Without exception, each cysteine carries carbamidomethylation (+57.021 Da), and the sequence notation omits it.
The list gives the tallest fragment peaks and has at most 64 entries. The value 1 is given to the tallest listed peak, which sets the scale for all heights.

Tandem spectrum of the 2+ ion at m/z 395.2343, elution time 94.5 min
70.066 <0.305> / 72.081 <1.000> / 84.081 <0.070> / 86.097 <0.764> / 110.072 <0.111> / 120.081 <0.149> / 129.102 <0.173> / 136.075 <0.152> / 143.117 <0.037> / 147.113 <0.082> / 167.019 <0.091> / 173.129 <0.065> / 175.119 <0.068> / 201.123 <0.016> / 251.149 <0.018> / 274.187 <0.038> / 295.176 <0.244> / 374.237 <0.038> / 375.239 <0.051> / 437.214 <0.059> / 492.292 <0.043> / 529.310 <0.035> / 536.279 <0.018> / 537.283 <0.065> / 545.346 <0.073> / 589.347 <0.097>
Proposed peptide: LSPAVFR, 0.50; or LSPAFVR, 0.05
More than one peptide fits the precursor and some of the fragments.
Neutral mass: 788.454 Da
Assigned peaks, assuming the first: {"72.081": "imm. V", "86.097": "imm. L/I", "70.066": "imm. P", "295.176": "y5++", "120.081": "imm. F", "589.347": "y5+", "175.119": "y1+", "173.129": "a2+", "492.292": "y4+", "201.123": "b2+"}

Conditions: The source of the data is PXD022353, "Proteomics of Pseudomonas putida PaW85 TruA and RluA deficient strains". Sampled organism(s): Pseudomonas putida KT2440. The sample: strain: PaW85 (KT2440 isogenic); material: whole cells; genotype: truA deletion; medium: M9 glucose + casamino acids; time: mid-log phase. The digest was prepared with trypsin. Acquisition was done on LTQ Orbitrap XL.